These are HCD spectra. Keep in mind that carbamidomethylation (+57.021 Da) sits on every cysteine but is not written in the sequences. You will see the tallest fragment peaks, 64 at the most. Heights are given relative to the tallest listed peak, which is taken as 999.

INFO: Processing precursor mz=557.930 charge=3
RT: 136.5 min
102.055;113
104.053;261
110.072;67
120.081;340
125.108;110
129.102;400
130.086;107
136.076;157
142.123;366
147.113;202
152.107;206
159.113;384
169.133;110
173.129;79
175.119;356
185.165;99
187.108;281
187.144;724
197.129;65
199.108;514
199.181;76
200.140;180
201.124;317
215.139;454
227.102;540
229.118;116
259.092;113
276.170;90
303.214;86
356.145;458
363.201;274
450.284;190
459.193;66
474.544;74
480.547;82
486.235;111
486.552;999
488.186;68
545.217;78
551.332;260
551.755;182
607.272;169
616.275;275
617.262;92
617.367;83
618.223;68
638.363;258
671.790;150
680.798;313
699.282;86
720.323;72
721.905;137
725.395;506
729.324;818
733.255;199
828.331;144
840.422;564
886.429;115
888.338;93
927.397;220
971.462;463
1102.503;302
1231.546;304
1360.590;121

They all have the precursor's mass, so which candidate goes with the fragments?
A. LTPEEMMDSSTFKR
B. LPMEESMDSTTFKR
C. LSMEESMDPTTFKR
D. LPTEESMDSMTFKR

A (LTPEEMMDSSTFKR). The b and y ions that match come to 19 for A, 5 for B, 6 for C and 11 for D.

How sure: 99%
Annotation:
175.119: y1
303.214: y2
450.284: y3
551.332: y4
276.170: y4++
638.363: y5
725.395: y6
363.201: y6++
840.422: y7
971.462: y8
486.235: y8++
1102.503: y9
551.755: y9++
1231.546: y10
616.275: y10++
1360.590: y11
680.798: y11++
729.324: y12++
486.552: y12+++
215.139: b2
607.272: y10-H2O++
671.790: y11-H2O++
720.323: y12-H2O++
197.129: b2-H2O
187.144: a2
199.108: int(TP)
227.102: int(PE)
259.092: int(EE)
356.145: int(PEE)
618.223: int(PEEMM)
733.255: int(PEEMMD)
102.055: immonium E
104.053: immonium M
120.081: immonium F